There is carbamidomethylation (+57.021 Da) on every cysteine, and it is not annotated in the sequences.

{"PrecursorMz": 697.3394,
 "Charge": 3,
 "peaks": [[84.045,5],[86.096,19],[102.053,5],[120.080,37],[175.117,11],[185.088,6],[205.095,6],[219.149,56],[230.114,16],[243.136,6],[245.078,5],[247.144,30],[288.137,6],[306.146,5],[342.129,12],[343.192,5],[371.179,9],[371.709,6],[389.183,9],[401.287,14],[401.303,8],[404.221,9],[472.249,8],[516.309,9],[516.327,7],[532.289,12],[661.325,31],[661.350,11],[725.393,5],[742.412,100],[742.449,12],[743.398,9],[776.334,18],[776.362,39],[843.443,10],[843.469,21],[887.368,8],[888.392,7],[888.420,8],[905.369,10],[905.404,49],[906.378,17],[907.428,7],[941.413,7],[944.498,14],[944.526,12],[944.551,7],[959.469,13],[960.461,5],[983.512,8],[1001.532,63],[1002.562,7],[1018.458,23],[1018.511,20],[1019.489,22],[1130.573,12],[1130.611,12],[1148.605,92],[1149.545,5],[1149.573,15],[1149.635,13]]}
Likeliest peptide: TQLEWTEAILEDEQTQR [99%]
PTMs: none; Formula: C89H140N24O34; Precursor error: -0.0 ppm; Backbone bonds with an ion: 11 of 16; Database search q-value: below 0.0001; Protein: Ribosome-binding protein 1 (RRBP1, Q9P2E9); Residues: 1292-1308; Residues the ladder does not order: T1-Q2, W5-E7, T15-Q16
Fragment ions:
84.045 Imm-E-H2O
86.096 Imm-L/I
175.117 y1
230.114 b2
343.192 b3
404.221 y3
472.249 b4
532.289 y4
661.325 y5
776.362 y6
887.368 y7-H2O
888.420 b7
905.404 y7
959.469 b8

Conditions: Taxon: Homo sapiens. The protease used was trypsin. Spectrometer: TripleTOF 5600.